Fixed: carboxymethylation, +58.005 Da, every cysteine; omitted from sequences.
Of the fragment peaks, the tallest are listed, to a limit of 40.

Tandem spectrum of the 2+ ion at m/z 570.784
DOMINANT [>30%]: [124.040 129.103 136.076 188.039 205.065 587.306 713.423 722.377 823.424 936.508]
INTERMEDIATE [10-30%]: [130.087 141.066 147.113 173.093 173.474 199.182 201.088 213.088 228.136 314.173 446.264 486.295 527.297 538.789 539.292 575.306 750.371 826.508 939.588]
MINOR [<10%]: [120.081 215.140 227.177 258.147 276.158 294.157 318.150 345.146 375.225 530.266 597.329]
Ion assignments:
- y1 +K, 147.113
- y2 +E, 276.158
- y4 +GL, 446.264
- y5 +E, 575.306
- y6 +F, 722.377
- y7 +T, 823.424
- y8 +I, 936.508
- b2 +GM[+15.9949], 205.065
- b3 +I, 318.150
- y1-H2O, 129.103
- y1-NH3, 130.087
- y2-H2O, 258.147
- b2-CH4SO, 141.066
- precursor-CH4SO++, 538.789
- int IT, 215.140
- Imm-F, 120.081
- precursor-CH4SO++ iso1, 539.292
Peptide call: GM[+15.9949]ITFEGLEK (confidence 0.99)
Modifications: oxidation on M2
Molecular formula: C50H81N11O17S
Explained intensity: 50%
Bonds covered: 7 of 9
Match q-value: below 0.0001
Organism: Sus scrofa
Order taken from the database: G1-M2, G7-L8

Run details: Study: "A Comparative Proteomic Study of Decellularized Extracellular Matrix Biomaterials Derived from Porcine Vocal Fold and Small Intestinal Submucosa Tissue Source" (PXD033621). Biological source: Sus scrofa. Recorded for this sample: material: vocal fold; treatment: decellularized. Peptides were produced with trypsin as the protease. Recorded on Orbitrap Fusion.